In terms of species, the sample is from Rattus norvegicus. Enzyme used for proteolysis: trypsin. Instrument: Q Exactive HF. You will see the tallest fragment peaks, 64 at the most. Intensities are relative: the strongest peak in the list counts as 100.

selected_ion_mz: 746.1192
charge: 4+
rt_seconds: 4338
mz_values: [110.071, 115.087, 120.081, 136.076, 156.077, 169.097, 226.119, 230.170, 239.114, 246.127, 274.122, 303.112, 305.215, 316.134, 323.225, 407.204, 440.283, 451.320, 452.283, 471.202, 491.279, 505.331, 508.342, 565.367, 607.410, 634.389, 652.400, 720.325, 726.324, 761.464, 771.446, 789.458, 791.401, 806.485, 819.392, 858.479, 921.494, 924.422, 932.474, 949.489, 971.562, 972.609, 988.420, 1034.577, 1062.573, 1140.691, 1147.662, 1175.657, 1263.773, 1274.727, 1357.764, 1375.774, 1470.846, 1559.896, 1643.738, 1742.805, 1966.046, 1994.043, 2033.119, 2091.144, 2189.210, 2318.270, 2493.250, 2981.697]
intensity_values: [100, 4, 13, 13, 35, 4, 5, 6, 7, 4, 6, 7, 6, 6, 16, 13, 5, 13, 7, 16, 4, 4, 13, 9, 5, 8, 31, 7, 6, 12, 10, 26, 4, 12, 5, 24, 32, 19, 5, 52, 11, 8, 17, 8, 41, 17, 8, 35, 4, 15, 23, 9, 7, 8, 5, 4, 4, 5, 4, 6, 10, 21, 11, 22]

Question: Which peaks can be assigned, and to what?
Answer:
156.077: y1
303.112: y2
471.202: y4
988.420: y9
452.283: b1
565.367: b2
652.400: b3
789.458: b4
949.489: b5
1062.573: b6
1175.657: b7
1274.727: b8
1375.774: b9
1559.896: b11
1994.043: b14
239.114: y2-64
407.204: y4-64
924.422: y9-64
1643.738: y15-64
1742.805: y16-64
634.389: b3-18
771.446: b4-18
1357.764: b9-18
1470.846: b10-18
2493.250: b19-18
761.464: a4
921.494: a5
1034.577: a6
1147.662: a7
1966.046: a14
169.097: int. PA
246.127: int. C[+57.0215]L-28
274.122: int. C[+57.0215]L
316.134: int. PAM[+15.9949]
110.071: imm(H)
120.081: imm(F)
305.215: tag ion

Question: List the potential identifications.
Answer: [+304.2071]-FLSHC[+57.0215]LLVTLAC[+57.0215]HHPGDFTPAM[+15.9949]H 98%

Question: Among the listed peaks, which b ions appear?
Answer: b1, b2, b3, b4, b5, b6, b7, b8, b9, b11 and b14.

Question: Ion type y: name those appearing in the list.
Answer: y1, y2, y4 and y9.

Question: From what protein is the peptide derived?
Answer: Hemoglobin subunit alpha-1/2 (Hba1, P01946), residues 101 to 123; number of other genes with the same peptide: 4.